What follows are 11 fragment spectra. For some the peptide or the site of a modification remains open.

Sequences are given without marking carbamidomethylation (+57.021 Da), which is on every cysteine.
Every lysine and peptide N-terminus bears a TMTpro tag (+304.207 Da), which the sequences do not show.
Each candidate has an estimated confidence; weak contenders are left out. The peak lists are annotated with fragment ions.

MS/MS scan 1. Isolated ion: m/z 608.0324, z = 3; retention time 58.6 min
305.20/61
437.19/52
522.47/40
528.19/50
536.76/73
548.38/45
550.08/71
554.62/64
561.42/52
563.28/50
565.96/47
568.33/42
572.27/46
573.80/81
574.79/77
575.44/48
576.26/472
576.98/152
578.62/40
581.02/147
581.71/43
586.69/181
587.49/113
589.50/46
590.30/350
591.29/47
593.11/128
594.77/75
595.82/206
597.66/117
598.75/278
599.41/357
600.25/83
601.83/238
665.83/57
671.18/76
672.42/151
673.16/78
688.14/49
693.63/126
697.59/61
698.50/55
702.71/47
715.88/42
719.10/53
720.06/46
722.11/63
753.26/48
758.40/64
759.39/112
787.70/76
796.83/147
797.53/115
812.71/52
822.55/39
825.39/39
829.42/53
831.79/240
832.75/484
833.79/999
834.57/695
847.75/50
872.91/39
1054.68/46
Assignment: unassigned

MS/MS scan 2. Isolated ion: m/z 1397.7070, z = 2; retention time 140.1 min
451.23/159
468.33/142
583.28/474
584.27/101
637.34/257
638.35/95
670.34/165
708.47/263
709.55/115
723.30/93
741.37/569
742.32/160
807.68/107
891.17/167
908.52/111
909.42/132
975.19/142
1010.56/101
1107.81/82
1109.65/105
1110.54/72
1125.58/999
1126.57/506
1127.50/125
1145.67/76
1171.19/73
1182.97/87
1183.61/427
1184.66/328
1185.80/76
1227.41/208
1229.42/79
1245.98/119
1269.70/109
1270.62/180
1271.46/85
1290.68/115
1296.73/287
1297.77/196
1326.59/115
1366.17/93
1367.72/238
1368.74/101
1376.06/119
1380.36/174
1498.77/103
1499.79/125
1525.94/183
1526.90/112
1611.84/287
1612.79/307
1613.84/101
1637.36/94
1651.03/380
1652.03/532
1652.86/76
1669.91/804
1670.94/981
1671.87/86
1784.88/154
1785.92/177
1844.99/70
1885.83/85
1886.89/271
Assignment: no confident match

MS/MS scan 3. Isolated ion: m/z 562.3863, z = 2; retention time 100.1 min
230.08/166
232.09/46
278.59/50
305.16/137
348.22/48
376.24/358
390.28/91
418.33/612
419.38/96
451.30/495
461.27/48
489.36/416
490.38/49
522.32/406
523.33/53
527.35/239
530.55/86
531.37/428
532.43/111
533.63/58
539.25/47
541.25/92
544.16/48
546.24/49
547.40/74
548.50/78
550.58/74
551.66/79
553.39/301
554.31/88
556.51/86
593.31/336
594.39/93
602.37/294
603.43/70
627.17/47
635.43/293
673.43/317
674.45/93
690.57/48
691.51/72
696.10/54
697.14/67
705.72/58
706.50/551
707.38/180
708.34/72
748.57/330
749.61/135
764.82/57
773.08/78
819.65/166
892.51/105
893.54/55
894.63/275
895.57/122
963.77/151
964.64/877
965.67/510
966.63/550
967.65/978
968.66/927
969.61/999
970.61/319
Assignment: none found

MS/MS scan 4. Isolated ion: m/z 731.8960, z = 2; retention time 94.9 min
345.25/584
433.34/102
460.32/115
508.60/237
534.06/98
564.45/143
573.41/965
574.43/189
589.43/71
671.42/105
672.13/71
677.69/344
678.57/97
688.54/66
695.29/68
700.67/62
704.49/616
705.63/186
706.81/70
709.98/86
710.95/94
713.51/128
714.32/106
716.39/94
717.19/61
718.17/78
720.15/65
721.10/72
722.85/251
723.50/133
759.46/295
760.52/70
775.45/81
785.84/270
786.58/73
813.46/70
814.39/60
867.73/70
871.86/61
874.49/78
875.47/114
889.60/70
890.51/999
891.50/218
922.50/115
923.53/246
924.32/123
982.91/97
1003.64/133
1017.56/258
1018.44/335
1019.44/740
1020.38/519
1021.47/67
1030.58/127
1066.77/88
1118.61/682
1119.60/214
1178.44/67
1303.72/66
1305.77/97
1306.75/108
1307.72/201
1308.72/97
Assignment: unknown

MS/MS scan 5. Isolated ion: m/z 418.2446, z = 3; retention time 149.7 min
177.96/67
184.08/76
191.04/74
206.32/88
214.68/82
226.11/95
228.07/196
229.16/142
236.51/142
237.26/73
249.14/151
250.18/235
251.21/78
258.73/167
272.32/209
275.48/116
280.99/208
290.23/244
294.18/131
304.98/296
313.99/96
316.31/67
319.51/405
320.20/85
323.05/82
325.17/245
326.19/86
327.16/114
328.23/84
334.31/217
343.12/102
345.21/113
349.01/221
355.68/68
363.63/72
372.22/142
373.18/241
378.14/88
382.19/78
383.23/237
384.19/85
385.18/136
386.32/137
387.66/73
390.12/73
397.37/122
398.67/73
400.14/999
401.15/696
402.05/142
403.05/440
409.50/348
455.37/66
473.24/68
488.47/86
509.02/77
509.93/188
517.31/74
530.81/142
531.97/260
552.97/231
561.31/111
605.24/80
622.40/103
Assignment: no reliable match

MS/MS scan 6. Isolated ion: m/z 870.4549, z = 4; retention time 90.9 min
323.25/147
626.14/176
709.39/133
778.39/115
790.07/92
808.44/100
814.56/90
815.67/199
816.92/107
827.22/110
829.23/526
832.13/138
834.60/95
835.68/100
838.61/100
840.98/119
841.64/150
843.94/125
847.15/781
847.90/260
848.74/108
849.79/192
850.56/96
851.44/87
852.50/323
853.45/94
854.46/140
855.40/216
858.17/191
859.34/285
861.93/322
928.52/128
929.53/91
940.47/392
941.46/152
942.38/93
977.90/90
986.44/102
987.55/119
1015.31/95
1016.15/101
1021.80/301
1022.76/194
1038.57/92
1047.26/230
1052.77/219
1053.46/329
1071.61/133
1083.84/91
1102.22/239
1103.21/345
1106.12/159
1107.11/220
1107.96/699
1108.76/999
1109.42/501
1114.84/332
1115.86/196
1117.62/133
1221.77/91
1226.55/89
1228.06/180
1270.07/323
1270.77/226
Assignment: no reliable match

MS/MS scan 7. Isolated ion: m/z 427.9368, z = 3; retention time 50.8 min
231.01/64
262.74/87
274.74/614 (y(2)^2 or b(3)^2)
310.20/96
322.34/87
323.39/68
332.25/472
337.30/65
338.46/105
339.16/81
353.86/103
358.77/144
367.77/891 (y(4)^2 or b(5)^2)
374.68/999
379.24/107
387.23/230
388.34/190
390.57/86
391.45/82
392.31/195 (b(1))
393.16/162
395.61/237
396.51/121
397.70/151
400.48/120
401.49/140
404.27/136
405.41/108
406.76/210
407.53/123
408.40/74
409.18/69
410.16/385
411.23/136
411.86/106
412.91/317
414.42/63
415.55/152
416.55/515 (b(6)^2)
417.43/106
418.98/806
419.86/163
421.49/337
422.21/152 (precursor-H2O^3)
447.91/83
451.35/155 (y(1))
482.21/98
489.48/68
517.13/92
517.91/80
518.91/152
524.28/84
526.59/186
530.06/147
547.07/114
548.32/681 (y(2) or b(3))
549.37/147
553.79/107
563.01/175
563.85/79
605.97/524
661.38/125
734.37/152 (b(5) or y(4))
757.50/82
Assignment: SVGSVPK 0.45 or LTGTGPK 0.10 or something else 0.45

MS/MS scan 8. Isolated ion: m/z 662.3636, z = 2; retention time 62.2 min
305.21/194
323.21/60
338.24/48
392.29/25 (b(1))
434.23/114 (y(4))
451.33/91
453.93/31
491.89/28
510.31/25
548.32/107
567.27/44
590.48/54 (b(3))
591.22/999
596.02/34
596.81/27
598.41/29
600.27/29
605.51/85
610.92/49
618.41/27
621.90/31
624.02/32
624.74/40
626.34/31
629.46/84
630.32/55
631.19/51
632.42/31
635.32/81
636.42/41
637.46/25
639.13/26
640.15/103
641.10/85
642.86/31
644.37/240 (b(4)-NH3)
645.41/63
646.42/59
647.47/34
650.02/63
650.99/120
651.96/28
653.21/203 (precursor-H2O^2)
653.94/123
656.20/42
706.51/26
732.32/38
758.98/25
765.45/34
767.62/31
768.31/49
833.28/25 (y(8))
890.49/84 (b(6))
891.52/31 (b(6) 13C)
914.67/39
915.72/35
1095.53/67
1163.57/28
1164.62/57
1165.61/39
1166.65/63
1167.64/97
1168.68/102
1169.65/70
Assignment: SVVANDASTR 0.35 or something else 0.65

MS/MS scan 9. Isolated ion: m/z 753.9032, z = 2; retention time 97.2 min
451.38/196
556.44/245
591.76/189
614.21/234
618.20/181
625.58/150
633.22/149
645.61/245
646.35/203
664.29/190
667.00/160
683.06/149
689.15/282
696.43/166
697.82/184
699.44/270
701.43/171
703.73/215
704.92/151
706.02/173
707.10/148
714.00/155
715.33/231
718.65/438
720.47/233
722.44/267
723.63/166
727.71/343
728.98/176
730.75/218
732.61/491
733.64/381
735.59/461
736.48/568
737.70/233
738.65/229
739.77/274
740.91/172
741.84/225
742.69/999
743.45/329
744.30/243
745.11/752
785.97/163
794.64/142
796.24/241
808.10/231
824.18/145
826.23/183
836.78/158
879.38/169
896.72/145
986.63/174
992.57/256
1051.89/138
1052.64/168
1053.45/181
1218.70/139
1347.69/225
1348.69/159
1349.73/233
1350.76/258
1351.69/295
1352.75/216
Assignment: no peptide assigned

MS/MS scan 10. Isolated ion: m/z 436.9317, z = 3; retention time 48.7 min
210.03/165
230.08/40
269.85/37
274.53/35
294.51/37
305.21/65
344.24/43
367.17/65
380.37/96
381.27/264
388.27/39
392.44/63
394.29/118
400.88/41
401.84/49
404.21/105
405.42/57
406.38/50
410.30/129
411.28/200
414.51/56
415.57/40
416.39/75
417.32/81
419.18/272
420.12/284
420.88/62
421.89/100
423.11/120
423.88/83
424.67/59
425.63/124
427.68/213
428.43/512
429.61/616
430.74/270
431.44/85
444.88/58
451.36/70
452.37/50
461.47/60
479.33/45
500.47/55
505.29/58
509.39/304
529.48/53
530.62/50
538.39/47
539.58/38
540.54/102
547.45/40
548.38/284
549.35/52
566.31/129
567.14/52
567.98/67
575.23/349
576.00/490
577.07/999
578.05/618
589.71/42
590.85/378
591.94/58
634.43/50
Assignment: unidentified

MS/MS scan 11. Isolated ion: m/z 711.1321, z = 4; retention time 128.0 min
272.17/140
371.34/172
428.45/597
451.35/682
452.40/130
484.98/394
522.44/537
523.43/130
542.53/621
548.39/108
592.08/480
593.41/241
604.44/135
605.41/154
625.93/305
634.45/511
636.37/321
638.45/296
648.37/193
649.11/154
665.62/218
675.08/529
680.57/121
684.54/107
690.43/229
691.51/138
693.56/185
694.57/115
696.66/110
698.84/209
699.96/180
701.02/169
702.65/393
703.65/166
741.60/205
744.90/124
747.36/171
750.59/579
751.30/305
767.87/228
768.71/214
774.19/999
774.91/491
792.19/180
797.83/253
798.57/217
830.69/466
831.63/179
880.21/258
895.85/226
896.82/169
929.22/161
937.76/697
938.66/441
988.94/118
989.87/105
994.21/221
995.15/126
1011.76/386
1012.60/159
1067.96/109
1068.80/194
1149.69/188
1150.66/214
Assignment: no peptide assigned

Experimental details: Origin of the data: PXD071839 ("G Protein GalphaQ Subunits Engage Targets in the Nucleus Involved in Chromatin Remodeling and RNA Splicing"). The sample under study is from Homo sapiens. Digest: trypsin. Spectra were acquired by CID fragmentation; the instrument was Orbitrap Fusion. Fragment tolerance: 0.5 m/z.